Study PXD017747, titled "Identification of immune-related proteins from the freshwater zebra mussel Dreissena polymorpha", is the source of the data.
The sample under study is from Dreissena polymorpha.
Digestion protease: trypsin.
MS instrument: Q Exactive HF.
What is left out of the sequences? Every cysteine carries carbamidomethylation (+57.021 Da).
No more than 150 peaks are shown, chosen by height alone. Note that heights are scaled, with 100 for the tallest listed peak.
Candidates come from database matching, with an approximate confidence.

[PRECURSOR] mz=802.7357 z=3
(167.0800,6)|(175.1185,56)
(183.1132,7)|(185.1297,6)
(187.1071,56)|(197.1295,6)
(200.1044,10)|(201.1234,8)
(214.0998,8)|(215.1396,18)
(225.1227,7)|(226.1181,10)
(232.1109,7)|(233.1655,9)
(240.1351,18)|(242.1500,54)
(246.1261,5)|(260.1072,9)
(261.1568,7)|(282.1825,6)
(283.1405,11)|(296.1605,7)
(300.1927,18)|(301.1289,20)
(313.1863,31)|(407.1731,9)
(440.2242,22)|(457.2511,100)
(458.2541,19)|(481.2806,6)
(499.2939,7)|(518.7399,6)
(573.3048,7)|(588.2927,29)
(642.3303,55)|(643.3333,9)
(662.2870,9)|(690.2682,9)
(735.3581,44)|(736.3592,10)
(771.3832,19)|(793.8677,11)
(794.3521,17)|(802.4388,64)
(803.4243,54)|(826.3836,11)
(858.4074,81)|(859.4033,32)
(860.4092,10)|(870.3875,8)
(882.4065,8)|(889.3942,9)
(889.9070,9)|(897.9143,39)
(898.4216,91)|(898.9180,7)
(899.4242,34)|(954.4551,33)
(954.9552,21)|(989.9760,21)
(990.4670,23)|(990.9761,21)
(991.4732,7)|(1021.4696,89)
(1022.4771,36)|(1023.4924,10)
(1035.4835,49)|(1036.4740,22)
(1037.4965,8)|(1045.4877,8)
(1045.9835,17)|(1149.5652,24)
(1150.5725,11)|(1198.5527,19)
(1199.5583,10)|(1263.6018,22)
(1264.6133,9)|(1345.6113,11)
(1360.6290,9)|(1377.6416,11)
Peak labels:
175.1185 y1 +R
457.2511 y4 +PGQ
642.3303 y6 +GQ
771.3832 y7 +E
858.4074 y8 +S
1021.4696 y9 +Y
1149.5652 y10 +K
1263.6018 y11 +N
1377.6416 y12 +N
897.9143 y16 2+
954.4551 y17 2+ +L
989.9760 y18 2+ +A
187.1071 b2 +SV
300.1927 b3 +L
499.2939 b5 +QA
440.2242 y4-NH3
1360.6290 y12-NH3
889.3942 y16-NH3 2+
1045.4877 y19-NH3 2+
282.1825 b3-H2O
481.2806 b5-H2O
185.1297 internal AL
200.1044 internal QA
226.1181 internal QP
242.1500 internal LQ
283.1405 internal GQP
313.1863 internal LQA
458.2541 y4 isotope
643.3333 y6 isotope
859.4033 y8 isotope
860.4092 y8 2nd isotope
954.9552 y17 2+ isotope
1022.4771 y9 isotope
1045.9835 y19-NH3 2+ isotope
1150.5725 y10 isotope
1264.6133 y11 isotope
Candidate: SVLQALGSCLNNKYSEGQPGQR
How sure: almost certain
Other candidates: none in contention
Chemical formula: C100H164N32O35S
Error: +4.0 ppm
Backbone bonds with an ion: 14 of 21
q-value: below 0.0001
Protein's organism: Dreissena polymorpha
Order taken from the database: S1-V2, G7-L10, G17-Q18, P19-Q21